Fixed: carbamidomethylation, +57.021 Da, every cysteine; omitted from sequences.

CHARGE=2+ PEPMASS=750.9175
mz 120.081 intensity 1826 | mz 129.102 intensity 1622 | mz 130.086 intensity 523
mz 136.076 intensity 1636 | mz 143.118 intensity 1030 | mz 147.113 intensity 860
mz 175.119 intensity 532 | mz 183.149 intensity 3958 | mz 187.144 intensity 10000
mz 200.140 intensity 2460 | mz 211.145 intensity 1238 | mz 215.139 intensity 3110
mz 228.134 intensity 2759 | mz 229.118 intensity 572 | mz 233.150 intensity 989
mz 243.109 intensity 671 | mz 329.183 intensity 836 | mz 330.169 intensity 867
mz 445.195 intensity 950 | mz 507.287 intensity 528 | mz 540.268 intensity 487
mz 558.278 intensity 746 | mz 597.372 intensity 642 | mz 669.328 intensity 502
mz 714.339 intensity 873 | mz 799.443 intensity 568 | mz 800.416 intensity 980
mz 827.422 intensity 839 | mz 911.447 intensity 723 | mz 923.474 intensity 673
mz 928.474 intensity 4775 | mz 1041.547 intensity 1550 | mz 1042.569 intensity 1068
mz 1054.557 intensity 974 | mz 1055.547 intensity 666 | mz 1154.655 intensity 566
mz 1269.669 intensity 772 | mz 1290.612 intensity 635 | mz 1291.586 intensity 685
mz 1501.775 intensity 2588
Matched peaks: a2 = 187.144, int(LN-CO) = 200.140, b2 = 215.139, int(LN) = 228.134, int(ID) = 229.118, y2 = 233.150, int(NQ) = 243.109, y3-H2O = 329.183, b3 = 330.169, b4 = 445.195, b5-H2O = 540.268, b5 = 558.278, b7 = 800.416, b8-NH3 = 911.447, b8 = 928.474, b9 = 1041.547, b10 = 1154.655, y11-NH3 = 1269.669
Peptide call: TIDDLKNQILNLT (prob. 99%)
PTMs: none
Mass error: +0.6 ppm
Bond coverage: 9 of 12
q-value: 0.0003
Source protein: Keratin, type I cytoskeletal 10 (KRT10, P13645)
Position in protein: 202-214
Cleavage: one end was not made by the enzyme
Stretches of unproven order: T1-I2, K6-N7, L12-T13

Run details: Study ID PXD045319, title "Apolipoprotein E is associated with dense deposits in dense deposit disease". This sample is of Homo sapiens origin. For digestion, trypsin was used.